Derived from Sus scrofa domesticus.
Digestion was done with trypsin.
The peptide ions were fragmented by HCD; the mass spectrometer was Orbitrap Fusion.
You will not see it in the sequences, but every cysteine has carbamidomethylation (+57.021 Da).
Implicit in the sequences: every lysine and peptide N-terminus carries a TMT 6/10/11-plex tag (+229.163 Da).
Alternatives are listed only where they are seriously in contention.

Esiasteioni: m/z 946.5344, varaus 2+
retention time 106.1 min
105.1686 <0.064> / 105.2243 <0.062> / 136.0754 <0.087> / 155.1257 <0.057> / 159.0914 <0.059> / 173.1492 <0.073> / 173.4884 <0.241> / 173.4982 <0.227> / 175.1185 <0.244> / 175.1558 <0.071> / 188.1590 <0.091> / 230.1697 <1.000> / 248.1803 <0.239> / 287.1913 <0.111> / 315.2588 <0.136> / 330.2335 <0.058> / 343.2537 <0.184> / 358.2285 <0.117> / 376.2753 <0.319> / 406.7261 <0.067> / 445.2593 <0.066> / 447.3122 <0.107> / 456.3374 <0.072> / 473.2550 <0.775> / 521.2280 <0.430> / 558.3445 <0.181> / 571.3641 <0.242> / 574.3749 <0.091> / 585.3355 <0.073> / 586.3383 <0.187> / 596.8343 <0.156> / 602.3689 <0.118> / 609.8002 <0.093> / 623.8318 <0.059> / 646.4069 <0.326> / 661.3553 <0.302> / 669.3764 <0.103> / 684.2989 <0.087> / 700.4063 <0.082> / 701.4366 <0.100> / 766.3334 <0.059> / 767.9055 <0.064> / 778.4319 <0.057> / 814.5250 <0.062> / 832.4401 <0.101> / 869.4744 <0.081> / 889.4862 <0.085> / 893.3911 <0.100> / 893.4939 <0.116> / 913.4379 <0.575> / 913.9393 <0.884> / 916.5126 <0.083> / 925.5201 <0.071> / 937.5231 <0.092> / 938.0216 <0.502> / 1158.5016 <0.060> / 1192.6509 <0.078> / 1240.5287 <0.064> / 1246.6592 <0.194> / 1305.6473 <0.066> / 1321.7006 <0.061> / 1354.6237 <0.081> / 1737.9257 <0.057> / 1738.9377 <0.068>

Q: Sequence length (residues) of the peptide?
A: It has 12 residues.

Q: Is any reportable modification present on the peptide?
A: The answer is no.

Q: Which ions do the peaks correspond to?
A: y1 = 376.2753, y2 = 447.3122, y4 = 646.4069, y6 = 889.4862, y8 = 1192.6509, y8(2+) = 596.8343, y9 = 1321.7006, y9(2+) = 661.3553, b1 = 343.2537, b2 = 456.3374, b3 = 571.3641, b4 = 700.4063, b8 = 1246.6592, b8(2+) = 623.8318, y3-17 = 558.3445, a1 = 315.2588, parent-18(2+) = 937.5231, parent-17(2+) = 938.0216, tag ion = 230.1697

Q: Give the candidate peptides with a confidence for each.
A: LLDEFRQDAQAK
Assignment confidence: near certain, 99%

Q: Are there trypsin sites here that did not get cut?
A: The peptide has 1, after R6.